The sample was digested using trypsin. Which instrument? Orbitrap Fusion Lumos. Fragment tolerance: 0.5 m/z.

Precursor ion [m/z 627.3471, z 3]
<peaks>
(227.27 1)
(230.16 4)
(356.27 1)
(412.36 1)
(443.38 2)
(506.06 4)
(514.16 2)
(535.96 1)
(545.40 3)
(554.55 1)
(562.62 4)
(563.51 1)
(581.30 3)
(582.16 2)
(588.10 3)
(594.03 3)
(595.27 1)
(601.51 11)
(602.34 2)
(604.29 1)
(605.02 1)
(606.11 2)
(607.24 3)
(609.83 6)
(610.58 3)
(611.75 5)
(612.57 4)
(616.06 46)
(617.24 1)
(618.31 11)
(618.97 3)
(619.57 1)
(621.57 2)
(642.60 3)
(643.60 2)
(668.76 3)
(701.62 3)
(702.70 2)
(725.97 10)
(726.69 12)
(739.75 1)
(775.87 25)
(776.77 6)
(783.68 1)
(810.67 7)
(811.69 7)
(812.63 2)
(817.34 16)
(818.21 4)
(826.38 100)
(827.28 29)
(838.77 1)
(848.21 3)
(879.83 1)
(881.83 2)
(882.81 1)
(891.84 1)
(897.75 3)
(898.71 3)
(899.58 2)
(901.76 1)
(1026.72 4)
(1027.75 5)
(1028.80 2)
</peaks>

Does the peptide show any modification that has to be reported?
Nope.

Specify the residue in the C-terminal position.
Arginine (R)

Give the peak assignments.
826.38 is y15(2+), 775.87 is y14(2+), 817.34 is y15-H2O(2+) or y15-NH3(2+), 725.97 is y13(2+), 506.06 is y9(2+), 230.16 is b2, 545.40 is b5

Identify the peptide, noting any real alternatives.
TQTVDLVLTAHPTQSIR (confidence 99%)

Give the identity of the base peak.
That's y15(2+) at m/z 826.38, in other words the last 15 residues (TVDLVLTAHPTQSIR), charge 2+.

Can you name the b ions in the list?
b2 and b5.

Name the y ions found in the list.
y9, y13, y14 and y15.